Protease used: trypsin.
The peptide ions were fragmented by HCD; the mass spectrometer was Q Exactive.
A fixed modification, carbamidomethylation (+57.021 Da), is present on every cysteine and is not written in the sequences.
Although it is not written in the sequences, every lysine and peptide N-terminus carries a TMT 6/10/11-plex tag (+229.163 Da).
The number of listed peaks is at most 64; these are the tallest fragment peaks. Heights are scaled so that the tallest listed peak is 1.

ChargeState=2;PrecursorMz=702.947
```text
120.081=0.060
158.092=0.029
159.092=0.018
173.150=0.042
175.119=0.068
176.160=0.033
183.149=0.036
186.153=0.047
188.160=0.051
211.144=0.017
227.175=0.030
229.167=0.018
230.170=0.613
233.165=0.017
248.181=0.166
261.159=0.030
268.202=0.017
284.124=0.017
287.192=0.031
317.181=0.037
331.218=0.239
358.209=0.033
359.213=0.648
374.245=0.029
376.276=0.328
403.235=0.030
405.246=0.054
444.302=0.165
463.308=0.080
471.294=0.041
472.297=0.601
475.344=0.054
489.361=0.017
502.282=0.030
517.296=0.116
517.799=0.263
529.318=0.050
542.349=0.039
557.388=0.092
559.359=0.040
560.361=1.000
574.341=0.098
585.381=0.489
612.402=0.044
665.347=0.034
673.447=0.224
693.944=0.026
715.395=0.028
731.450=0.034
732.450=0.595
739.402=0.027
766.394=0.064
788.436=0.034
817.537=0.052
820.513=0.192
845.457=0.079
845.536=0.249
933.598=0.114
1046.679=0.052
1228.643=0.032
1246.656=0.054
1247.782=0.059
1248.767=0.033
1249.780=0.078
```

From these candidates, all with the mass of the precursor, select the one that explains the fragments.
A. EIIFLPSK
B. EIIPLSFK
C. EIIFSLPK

A

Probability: 99%
Interpreted peaks: 120.081 is immonium F, 183.149 is internal LP-CO, 211.144 is internal LP, 227.175 is internal II, 230.170 is intact tag, 233.165 is internal IF-CO, 261.159 is internal IF, 331.218 is a1, 359.213 is b1, 374.245 is internal IIF, 376.276 is y1, 444.302 is a2, 463.308 is y2, 471.294 is internal IFLP, 472.297 is b2, 542.349 is y3-H2O, 557.388 is a3, 560.361 is y3, 585.381 is b3, 673.447 is y4, 693.944 is prec-H2O^2, 732.450 is b4, 817.537 is a5, 820.513 is y5, 845.536 is b5, 933.598 is y6, 1046.679 is y7